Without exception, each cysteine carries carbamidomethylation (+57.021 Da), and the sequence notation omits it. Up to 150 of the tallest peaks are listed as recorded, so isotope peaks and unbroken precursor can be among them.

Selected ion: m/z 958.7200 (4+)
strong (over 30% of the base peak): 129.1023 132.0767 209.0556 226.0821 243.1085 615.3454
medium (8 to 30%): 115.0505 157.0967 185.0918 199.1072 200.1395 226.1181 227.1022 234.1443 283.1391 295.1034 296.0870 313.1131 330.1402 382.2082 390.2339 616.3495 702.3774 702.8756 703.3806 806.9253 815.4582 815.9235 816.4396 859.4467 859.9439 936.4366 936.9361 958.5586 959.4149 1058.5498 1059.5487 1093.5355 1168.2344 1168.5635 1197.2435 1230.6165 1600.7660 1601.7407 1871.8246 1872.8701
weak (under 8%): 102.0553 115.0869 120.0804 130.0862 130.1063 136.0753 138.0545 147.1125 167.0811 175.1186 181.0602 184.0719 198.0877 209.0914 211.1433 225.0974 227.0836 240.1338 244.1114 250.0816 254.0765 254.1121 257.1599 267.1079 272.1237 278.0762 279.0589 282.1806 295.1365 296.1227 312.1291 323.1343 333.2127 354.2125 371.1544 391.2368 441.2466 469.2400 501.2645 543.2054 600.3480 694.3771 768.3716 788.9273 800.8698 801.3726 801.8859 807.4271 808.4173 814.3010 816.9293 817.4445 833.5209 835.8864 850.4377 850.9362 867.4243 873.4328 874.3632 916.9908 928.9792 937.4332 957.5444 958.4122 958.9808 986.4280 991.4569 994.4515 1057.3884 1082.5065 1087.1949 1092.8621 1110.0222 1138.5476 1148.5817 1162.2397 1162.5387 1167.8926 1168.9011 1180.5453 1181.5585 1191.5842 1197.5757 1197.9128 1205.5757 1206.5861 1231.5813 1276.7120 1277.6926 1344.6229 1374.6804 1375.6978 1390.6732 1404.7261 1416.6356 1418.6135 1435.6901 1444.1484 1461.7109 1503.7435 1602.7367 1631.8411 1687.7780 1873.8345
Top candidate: NQSPEPSSGPRGEVPLAKQPSSPSGEGDGGELSPQGVSK selected as M+1
Certainty: highly likely, 90%
PTMs: none; Formula: C159H256N48O62; Theoretical neutral mass: 3829.8355 Da; Matched intensity: 58%; Backbone bonds with an ion: 17 of 38
Ions assigned:
243.1085 → b(2)
226.0821 → b(2)-17
615.3454 → y(6)
129.1023 → y(1)-18
330.1402 → b(3)
702.3774 → y(7)
234.1443 → y(2)
390.2339 → y(4)
115.0505 → int(GG)
616.3495 → y(6)+i
815.4582 → y(8)
1168.5635 → y(36)^3+2i
1058.5498 → y(11)
227.1022 → int(PE)
313.1131 → b(3)-17
1059.5487 → y(11)+i
703.3806 → y(7)+i
936.9361 → y(20)^2+i
1230.6165 → y(13)
185.0918 → int(SP)
1600.7660 → y(17)
226.1181 → int(QP)
1168.2344 → y(36)^3+i
157.0967 → int(GV)
936.4366 → y(20)^2
1871.8246 → y(20)
199.1072 → int(PE-28)
382.2082 → int(PQGV)
200.1395 → int(AK)
283.1391 → int(PQG)
801.3726 → y(17)^2+i
147.1125 → y(1)
1167.8926 → y(36)^3
800.8698 → y(17)^2
1168.9011 → y(36)^3+3i
244.1114 → b(2)+i
469.2400 → int(PQGVS)
312.1291 → b(3)-18
227.0836 → b(2)-17+i
354.2125 → int(KQP)
1416.6356 → y(15)
225.0974 → b(2)-18
130.0862 → y(1)-17
282.1806 → int(PLA)
333.2127 → y(3)
1435.6901 → b(30)-17^2
211.1433 → int(PL)
835.8864 → y(18)-17^2
543.2054 → int(PSGEGD)
991.4569 → y(21)-18^2
167.0811 → int(SP-18)
441.2466 → int(KQPS)
391.2368 → y(4)+i
371.1544 → int(PSGE)
1444.1484 → b(30)^2
272.1237 → int(PSS)
254.1121 → int(PSS-18)
130.1063 → y(1)-18+i
937.4332 → y(20)^2+2i
257.1599 → int(KQ)
102.0553 → E immonium
209.0914 → int(PE-18)
1687.7780 → y(18)
501.2645 → y(10)^2

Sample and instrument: The biological source of the sample is Homo sapiens. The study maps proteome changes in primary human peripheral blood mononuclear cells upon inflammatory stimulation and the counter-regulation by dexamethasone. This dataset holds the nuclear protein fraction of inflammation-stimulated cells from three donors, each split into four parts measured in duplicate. The proteins had been digested by trypsin. Tandem mass spectra were obtained by HCD.